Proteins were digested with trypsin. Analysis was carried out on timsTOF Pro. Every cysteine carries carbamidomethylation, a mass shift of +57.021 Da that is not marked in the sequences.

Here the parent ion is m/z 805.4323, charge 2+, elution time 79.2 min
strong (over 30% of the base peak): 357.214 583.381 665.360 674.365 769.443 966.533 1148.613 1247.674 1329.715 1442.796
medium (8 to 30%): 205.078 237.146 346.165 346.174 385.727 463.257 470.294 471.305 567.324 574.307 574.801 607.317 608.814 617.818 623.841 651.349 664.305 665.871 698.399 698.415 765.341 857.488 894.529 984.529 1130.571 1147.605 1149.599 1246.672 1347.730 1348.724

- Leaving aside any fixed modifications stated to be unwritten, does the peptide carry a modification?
  No, none.

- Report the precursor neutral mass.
  It is 1608.850 Da, since (m/z − 1.00728) × 2 gives that value.

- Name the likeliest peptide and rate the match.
  1. KIDLLDASQYVTIM	0.99

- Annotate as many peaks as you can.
  463.257: y4
357.214: b3
470.294: b4
583.381: b5
698.415: b6
769.443: b7
984.529: b9
1147.605: b10
574.307: b10++
1246.672: b11
623.841: b11++
1347.730: b12
674.365: b12++
346.174: y3-H2O
966.533: b9-H2O
1130.571: b10-NH3
1329.715: b12-H2O
665.360: b12-H2O++
1442.796: b13-H2O
1348.724: b12 iso1

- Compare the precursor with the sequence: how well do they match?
  Calc. m/z 805.4289, error +4.2 ppm.

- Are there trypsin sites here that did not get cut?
  After K1; 1 in total.

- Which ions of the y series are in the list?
  y4.